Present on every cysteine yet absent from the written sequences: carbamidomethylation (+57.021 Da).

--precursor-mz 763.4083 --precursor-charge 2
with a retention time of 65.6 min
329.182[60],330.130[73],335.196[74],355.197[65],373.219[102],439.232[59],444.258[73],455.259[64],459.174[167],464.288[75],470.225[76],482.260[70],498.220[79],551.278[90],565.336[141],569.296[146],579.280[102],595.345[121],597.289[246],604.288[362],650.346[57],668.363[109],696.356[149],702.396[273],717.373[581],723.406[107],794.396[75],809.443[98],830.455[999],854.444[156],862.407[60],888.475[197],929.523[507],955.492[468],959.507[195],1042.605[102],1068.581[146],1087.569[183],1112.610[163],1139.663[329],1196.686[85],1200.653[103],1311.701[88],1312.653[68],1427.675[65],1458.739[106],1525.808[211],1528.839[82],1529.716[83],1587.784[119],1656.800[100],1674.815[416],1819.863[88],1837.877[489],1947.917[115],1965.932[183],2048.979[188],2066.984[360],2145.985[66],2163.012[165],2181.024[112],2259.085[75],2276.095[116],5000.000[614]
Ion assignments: y3 at 373.219; y4 at 444.258; y5 at 604.288; y6 at 717.373; y7 at 830.455; y8 at 929.523; y9 at 1042.605; y10 at 1139.663; y11 at 1196.686; y12 at 1311.701; b3 at 330.130; b6 at 597.289; b7 at 696.356; b8 at 809.443; b6-18 at 579.280; a6 at 569.296; a7 at 668.363; precursor at 1525.808
Best hit: VDDGPIVLICAPTR
Confidence: very high, 99%
Modifications: only the fixed ones; Measured neutral mass: 1524.802 Da; Order not shown by the fragments: V1-D2, P12-R14

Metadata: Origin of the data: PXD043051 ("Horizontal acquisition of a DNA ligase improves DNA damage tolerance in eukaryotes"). Sample origin: Adineta vaga. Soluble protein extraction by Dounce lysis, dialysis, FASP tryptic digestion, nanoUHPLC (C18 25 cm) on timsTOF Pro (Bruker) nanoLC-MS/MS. Proteins were cut into peptides with trypsin. Data acquired on timsTOF Pro.